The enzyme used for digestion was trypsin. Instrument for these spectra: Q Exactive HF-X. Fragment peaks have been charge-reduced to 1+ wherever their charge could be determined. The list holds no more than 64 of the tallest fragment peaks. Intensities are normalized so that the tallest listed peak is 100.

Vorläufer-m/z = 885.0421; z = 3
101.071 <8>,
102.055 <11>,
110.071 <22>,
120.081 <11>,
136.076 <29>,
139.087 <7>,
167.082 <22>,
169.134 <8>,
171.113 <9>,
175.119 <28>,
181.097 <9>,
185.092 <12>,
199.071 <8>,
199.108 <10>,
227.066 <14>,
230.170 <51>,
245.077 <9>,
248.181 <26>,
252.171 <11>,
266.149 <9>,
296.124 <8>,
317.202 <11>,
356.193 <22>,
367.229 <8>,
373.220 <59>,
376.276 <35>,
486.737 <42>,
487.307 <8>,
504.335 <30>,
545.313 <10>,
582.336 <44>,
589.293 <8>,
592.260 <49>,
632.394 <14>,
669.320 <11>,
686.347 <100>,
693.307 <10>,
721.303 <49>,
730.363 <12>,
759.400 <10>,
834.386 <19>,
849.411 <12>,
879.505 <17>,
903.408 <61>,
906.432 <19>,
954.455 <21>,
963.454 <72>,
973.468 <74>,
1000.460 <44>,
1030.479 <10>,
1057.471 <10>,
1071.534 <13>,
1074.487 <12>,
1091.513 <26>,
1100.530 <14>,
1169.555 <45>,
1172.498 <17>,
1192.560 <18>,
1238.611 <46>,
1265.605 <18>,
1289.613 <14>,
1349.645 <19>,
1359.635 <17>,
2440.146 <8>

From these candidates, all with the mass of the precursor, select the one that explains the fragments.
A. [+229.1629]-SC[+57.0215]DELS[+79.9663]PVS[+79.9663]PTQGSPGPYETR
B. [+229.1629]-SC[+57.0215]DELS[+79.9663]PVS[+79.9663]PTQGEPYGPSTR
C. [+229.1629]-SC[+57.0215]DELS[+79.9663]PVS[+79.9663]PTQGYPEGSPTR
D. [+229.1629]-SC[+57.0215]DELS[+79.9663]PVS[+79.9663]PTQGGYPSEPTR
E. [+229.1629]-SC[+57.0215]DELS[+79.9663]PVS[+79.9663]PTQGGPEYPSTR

[+229.1629]-SC[+57.0215]DELS[+79.9663]PVS[+79.9663]PTQGGYPSEPTR (D).

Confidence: firm
Labelled peaks: y1 +R 175.119 | y3 +PT 373.220 | y5 +SE 589.293 | y6 +P 686.347 | y7 +Y 849.411 | y8 +G 906.432 | y9 +G 963.454 | y10 +Q 1091.513 | y11 +T 1192.560 | y12 +P 1289.613 | b1 +[+229.1629]-S 317.202 | b3 +C[+57.0215]D 592.260 | b4 +E 721.303 | b5 +L 834.386 | y3-NH3 356.193 | y6-NH3 669.320 | y10-NH3 1074.487 | b6-H3PO4 903.408 | b7-H3PO4 1000.460 | a4 693.307 | int PS-H2O 167.082 | int PT-CO 171.113 | int PT-H2O 181.097 | int PS 185.092 | int PT 199.108 | int DE-H2O 227.066 | int DE 245.077 | imm(Q) 101.071 | imm(E) 102.055 | imm(Y) 136.076 | intact tag 230.170